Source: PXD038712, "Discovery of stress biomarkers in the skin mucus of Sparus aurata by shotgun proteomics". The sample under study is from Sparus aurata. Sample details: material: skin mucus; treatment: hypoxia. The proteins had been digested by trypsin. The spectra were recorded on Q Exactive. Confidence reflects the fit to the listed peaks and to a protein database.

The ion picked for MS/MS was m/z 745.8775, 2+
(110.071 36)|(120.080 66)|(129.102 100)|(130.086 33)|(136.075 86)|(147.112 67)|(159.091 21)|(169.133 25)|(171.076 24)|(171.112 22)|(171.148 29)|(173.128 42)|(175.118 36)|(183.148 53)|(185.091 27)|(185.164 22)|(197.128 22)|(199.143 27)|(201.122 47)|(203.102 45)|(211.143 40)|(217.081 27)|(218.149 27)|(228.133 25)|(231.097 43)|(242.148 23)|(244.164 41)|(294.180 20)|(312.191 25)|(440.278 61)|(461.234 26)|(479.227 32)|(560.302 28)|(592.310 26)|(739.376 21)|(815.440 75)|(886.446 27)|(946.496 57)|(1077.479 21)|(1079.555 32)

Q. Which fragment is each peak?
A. 147.112 -> y1 | 218.149 -> y2 | 461.234 -> y4 | 560.302 -> y5 | 946.496 -> y8 | 231.097 -> b2 | 129.102 -> y1-H2O | 130.086 -> y1-NH3 | 201.122 -> y2-NH3 | 203.102 -> a2 | 159.091 -> imm W

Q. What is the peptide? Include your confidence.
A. TENSLSLWVNEAK
Match confidence: 99%
Alternative assignments: none

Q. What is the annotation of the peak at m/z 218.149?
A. The identity of the m/z 218.149 peak is y2: the last 2 residues (AK), charge 1+.

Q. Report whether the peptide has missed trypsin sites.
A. No site was missed.

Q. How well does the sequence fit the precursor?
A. Calculation gives m/z 745.8779, hence an error of -0.6 ppm.

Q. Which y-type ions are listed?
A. y1, y2, y4, y5 and y8.